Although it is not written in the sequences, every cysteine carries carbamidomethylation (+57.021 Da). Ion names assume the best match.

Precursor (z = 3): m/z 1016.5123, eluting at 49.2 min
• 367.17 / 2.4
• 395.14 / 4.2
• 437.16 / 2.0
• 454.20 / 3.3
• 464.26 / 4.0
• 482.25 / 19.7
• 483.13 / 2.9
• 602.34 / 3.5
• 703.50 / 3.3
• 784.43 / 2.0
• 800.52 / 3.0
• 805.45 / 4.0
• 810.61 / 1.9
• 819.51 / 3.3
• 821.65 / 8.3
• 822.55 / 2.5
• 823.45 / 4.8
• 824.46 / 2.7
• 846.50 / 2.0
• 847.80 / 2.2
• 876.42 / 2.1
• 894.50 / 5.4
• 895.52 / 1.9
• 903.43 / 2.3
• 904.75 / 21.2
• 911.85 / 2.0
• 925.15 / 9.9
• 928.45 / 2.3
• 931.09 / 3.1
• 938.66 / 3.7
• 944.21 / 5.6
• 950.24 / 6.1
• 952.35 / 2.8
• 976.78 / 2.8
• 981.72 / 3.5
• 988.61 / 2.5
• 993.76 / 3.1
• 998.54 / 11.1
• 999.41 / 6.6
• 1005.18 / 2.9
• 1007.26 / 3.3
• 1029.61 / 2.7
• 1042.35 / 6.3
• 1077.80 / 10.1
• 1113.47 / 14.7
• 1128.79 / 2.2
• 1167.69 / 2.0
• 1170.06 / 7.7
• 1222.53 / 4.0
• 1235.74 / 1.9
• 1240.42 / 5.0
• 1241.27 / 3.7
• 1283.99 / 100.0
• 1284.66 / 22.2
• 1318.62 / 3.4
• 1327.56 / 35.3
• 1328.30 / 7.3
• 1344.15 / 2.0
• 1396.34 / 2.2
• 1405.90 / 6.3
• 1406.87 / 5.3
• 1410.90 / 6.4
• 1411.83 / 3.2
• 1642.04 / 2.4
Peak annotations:
b4+	395.14
b5-H2O+	464.26
b5+	482.25
b5+ isotope	483.13
y7+	800.52
b8-H2O+	805.45
b15++	819.51
b8+	823.45
b8+ isotope	824.46
b9-H2O+	876.42
b9+	894.50
b9+ isotope	895.52
y16++	904.75
b17++	925.15
y8+	928.45
y9+	1029.61
y18++	1042.35
y19++	1077.80
y20++	1113.47
y10+	1128.79
b12-H2O+	1222.53
b12+	1240.42
b12+ isotope	1241.27
y23++	1283.99
y24++	1327.56
b25++	1344.15
y13+	1410.90
y13+ isotope	1411.83
Putative peptide: AEGHSPMLAACDLQRPNAVTQLQVVGER (confidence 0.99)
Elemental formula: C127H211N41O42S2
Mass error: +2.4 ppm
Explained intensity: 65%
Taxon: Cutibacterium granulosum
Observed mass: 3046.515 Da
Order taken from the database: A1-H4, P6-L8, C11-D12, L13-R15, P16-N17, L22-V25, G26-R28

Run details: Taxonomy: Cutibacterium granulosum DSM 20700. For digestion, trypsin was used. The measurements used Orbitrap Fusion Lumos as the mass spectrometer and CID for fragmentation. Fragment masses are of low resolution, good to about 0.5 m/z.